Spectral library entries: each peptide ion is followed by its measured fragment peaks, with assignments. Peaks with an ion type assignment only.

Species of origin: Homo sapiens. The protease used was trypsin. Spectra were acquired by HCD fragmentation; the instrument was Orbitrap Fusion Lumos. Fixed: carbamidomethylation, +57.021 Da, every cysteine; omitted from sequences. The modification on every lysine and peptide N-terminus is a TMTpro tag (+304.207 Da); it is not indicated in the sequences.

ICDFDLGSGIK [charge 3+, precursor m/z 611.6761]
120.081=0.26 (immonium F)
201.123=0.03 (int(DL-CO))
229.118=0.04 (int(DL))
235.107=0.05 (int(DF-CO))
263.103=0.08 (int(DF))
276.065=0.04 (int(CD))
305.214=0.12 (intact tag)
374.238=0.04 (y5-H2O²⁺)
378.129=0.04 (int(DFD))
390.304=0.03 (a1)
418.299=0.27 (b1)
451.320=1.00 (y1)
538.160=0.03 (int(CDFD))
564.404=0.19 (y2)
578.329=0.12 (b2)
621.426=0.22 (y3)
693.356=0.39 (b3)
708.458=0.10 (y4)
747.467=0.05 (y5-H2O)
765.480=0.16 (y5)
840.425=0.07 (b4)
955.451=0.72 (b5)
1068.536=0.04 (b6)
1269.612=0.03 (b9)
Probability: 99%

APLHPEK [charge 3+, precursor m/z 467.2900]
110.071=1.00 (immonium H)
339.211=0.21 (y3²⁺)
376.251=0.61 (b1)
451.320=0.41 (y1)
473.305=0.15 (b2)
558.393=0.36 (a3)
580.362=0.36 (y2)
586.388=0.95 (b3)
677.415=0.73 (y3)
Probability: 99%

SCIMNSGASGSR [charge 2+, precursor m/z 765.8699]
158.092=0.24 (y1-NH3)
175.119=0.63 (y1)
245.124=0.22 (y2-NH3)
302.146=0.29 (y3-NH3)
305.215=0.51 (intact tag)
389.178=0.40 (y4-NH3)
392.247=0.71 (b1)
534.264=0.42 (y6)
552.278=0.65 (b2)
621.296=0.41 (y7)
637.367=0.41 (a3)
665.362=0.80 (b3)
718.312=0.23 (y8-NH3)
735.338=0.47 (y8)
756.865=0.93 (p-H2O²⁺)
796.402=0.68 (b4)
866.379=1.00 (y9)
910.445=0.52 (b5)
979.462=0.65 (y10)
997.475=0.29 (b6)
1054.500=0.38 (b7)
1125.535=0.54 (b8)
1139.492=0.88 (y11)
1212.568=0.24 (b9)
Probability: 99%

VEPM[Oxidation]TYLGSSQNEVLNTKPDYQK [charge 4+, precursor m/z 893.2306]
136.076=0.34 (immonium Y)
305.214=0.14 (intact tag)
404.283=0.18 (b1)
451.320=0.32 (y1)
533.326=0.82 (b2)
579.379=0.34 (y2)
693.915=0.14 (y6²⁺)
742.442=0.22 (y3)
744.441=0.16 (y7²⁺)
777.413=0.15 (b4)
792.951=0.10 (y8-NH3²⁺)
801.461=0.25 (y8²⁺)
858.003=0.35 (y9²⁺)
860.451=0.20 (b5-H2O)
878.461=0.28 (b5)
907.537=0.18 (y10²⁺)
954.521=1.00 (y5)
972.059=0.10 (y11²⁺)
1029.080=0.11 (y12²⁺)
1041.524=0.30 (b6)
1154.608=0.30 (b7)
1208.650=0.18 (y16²⁺)
1211.629=0.12 (b8)
Probability: 99%